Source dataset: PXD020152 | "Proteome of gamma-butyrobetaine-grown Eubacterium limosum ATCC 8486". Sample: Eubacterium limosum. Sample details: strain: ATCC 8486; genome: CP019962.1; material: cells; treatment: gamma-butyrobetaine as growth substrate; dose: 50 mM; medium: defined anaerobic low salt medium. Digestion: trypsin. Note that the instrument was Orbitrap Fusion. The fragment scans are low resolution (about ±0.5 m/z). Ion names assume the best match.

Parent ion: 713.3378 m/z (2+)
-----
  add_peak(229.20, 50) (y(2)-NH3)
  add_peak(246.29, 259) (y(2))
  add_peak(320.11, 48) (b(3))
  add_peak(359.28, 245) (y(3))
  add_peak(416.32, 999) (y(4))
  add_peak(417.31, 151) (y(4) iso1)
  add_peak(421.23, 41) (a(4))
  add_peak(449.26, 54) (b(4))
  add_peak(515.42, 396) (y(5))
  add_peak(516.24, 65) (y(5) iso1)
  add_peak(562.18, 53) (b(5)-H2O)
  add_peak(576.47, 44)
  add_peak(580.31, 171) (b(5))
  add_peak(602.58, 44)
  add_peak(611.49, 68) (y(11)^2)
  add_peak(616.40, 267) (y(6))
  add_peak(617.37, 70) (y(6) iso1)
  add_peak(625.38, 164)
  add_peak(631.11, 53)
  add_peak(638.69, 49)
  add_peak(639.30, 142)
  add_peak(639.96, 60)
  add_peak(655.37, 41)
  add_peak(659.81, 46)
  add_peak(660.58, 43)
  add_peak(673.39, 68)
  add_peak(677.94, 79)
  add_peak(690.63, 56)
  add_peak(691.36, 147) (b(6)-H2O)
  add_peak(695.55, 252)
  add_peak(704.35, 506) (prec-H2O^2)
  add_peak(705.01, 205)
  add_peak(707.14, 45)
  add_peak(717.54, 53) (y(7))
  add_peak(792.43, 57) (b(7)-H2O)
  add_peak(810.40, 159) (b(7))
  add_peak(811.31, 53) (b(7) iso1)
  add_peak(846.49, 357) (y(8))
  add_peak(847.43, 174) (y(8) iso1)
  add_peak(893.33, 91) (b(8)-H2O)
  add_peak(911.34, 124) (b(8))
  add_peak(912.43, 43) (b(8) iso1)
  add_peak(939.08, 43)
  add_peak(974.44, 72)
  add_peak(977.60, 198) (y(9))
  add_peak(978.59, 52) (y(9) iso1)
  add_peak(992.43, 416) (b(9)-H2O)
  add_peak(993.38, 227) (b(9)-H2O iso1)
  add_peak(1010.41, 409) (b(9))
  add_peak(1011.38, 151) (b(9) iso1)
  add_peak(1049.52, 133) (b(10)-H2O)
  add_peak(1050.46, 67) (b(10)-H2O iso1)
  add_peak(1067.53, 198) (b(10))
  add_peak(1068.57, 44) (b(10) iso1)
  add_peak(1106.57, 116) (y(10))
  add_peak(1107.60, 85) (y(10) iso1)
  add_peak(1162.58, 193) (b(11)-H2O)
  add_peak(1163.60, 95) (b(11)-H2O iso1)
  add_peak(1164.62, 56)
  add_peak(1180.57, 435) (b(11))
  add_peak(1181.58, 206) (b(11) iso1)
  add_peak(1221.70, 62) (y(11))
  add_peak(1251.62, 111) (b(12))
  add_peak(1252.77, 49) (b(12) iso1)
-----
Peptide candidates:
#1 GFDEMETTVGIAR | secure
PTMs: none
Molecular formula: C60H96N16O22S
Monoisotopic mass: 1424.6606 Da
Matched intensity: 84%
Taxon: Eubacterium limosum
Stretches of unproven order: G1-F2